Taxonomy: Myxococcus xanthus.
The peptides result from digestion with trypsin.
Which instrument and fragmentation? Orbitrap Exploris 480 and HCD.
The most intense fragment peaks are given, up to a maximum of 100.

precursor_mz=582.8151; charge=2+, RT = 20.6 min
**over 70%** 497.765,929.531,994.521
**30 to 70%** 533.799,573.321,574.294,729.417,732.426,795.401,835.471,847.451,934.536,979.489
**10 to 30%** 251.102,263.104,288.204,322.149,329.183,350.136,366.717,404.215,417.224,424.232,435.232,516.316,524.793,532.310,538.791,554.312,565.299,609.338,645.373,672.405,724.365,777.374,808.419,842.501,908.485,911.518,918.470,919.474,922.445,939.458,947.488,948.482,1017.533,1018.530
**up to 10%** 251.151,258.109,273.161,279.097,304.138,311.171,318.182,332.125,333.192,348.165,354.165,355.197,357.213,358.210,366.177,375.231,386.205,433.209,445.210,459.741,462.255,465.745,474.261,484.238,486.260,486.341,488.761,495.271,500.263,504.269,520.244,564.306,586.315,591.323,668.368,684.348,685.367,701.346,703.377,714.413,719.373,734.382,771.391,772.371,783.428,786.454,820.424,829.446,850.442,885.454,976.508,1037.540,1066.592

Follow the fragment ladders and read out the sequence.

The precursor sits at m/z 582.8151 with charge 2+, so the neutral mass is 1163.616 Da.

y series read C-terminus first; origin at water plus a proton (19.018):
y? 404.215: +385.197 = a stretch that the mass alone does not identify
y? 532.310: +128.095 = K
y? 732.426: +200.116 = a gap, perhaps L/I + S, or T + V
y? 847.451: +115.025 = D
y? 994.521: +147.070 = F
How far from the last y ion to MH+? 170.10 = a gap, perhaps A + V, or G + L/I

b series read N-terminus first; origin at a proton (1.007):
b? 318.182: +317.175 = a stretch that the mass alone does not identify
b? 433.209: +115.027 = D
b? 520.244: +87.035 = S
b? 947.488: +427.244 = a stretch that the mass alone does not identify
b? 1018.530: +71.042 = A
Step from the last b ion to MH+ less water: 128.08 = K

Between the cleavages of b 520.244 and y 532.310, by the precursor mass: 113.08 = L/I
Between the cleavages of b 947.488 and y 404.215, by the precursor mass: 186.07 = a gap, perhaps W, or A + D, or E + G

That gives <gap 170.10>FDSLK<gap 186.07>AK; these steps do not settle the rest. L = Leu or Ile.

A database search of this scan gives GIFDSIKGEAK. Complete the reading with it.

GI weighs 170.106, for the gap of 170.10.
GE weighs 186.064, for the gap of 186.07.
Calculated mass 1163.619 Da; observed 1163.616 Da.

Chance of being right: 99%
Fragment annotation:
497.765  y9++
994.521  y9
847.451  y8
732.426  y7
532.310  y5
404.215  y4
947.488  b9
554.312  y10++
329.183  y3-H2O
424.232  y8++
1018.530  b10
350.136  FDS internal
366.717  y7++
488.761  y9-H2O++
258.109  GEA internal
976.508  y9-H2O
386.205  y4-H2O
829.446  y8-H2O
318.182  b3
520.244  b5
332.125  FDS-H2O internal
433.209  b4
714.413  y7-H2O
Apparently also in the isolation window: AFGATDFVNPK [z=2] - y3 358.210, y6 719.373, y7 820.424, y9 948.482